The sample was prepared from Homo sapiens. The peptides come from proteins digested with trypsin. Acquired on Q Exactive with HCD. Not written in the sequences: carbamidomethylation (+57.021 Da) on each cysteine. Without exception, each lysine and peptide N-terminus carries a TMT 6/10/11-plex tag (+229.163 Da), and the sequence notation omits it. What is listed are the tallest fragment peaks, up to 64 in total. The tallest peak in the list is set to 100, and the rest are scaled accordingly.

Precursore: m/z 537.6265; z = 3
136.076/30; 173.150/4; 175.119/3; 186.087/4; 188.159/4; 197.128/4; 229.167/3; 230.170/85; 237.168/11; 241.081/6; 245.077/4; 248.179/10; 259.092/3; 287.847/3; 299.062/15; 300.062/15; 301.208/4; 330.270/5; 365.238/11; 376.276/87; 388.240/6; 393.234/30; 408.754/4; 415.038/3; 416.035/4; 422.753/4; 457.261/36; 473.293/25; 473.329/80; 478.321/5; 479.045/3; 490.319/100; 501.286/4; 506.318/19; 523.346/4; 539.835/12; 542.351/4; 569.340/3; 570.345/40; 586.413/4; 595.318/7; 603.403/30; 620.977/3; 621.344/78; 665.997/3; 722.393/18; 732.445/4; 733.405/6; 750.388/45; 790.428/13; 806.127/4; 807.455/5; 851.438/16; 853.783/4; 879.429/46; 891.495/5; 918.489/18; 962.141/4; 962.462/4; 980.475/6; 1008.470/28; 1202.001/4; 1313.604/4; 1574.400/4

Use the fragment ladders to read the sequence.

Precursor m/z 537.6265 at 3+ works out to 1609.858 Da neutral mass.

y fragments, read from the C-terminus, starting with one water and one proton (19.018):
y1 376.276: +357.258 = K(+229.16)
y2 490.319: +114.043 = N
y3 603.403: +113.084 = L/I
y4 732.445: +129.042 = E
MH+ - last y ion: 878.42 = an unread stretch

b-ion series, N-terminus onward, starting at 1.007 (a proton):
b1 393.234: +392.227 = Y with the terminal +229.16
b2 506.318: +113.084 = L/I
b3 621.344: +115.026 = D
b4 750.388: +129.044 = possibly E
b5 879.429: +129.041 = E
b6 1008.470: +129.041 = E
What is left from the last b ion to MH+ less water: 584.38 = an unread stretch

That gives YLD<gap 129.044>EELNK; these steps do not settle the rest. L is written for L/I.

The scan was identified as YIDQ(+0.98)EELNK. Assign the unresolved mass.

Q(+0.98) weighs 129.043, for the gap of 129.044.
Peptide mass: 1609.860 Da (calculated).

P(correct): 99%
What each peak is:
* 136.076 = Y immonium
* 230.170 = intact tag
* 241.081 = internal-Q(+0.98)E-H2O
* 245.077 = internal-DQ(+0.98)
* 259.092 = internal-Q(+0.98)E
* 365.238 = a1+
* 376.276 = y1+
* 393.234 = b1+
* 473.293 = y2-NH3+
* 478.321 = a2+
* 490.319 = y2+
* 506.318 = b2+
* 603.403 = y3+
* 621.344 = b3+
* 722.393 = a4+
* 732.445 = y4+
* 750.388 = b4+
* 851.438 = a5+
* 879.429 = b5+
* 980.475 = a6+
* 1008.470 = b6+